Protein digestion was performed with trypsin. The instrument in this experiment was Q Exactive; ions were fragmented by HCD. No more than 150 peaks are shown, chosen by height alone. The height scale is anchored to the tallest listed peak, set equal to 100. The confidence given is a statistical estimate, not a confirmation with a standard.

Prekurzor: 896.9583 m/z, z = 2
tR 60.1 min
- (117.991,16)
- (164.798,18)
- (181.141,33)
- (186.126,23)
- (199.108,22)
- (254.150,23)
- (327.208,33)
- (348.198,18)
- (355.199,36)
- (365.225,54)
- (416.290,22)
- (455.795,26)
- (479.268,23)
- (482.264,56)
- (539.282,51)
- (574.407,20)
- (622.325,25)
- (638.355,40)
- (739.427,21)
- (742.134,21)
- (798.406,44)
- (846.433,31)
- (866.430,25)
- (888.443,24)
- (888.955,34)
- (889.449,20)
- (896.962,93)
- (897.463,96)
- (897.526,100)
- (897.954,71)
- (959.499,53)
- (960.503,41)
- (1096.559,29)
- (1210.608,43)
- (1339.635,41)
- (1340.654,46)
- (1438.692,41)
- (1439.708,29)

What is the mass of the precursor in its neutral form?
The m/z less the proton mass (1.00728), all multiplied by 2, is 1791.902 Da.

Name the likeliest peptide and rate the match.
TPGVVENHGYFLNPSR(+6)
Probability: 0.99
Alternatives: none found

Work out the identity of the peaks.
y1 181.141, b2 199.108, internal PGV 254.150, y3-NH3 348.198, b4 355.199, y3 365.225, y4 479.268, internal PGVVE 482.264, y6 739.427, y15++ 846.433, parent-NH3++ 888.443, parent++ 896.962, parent++ 13C 897.463, y8 959.499, y8 13C 960.503, y9 1096.559, y10 1210.608, y11 1339.635, y12 1438.692

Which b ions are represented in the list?
b2 and b4.

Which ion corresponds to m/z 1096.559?
At m/z 1096.559: y9, corresponding to the last 9 residues (HGYFLNPSR), charge 1+.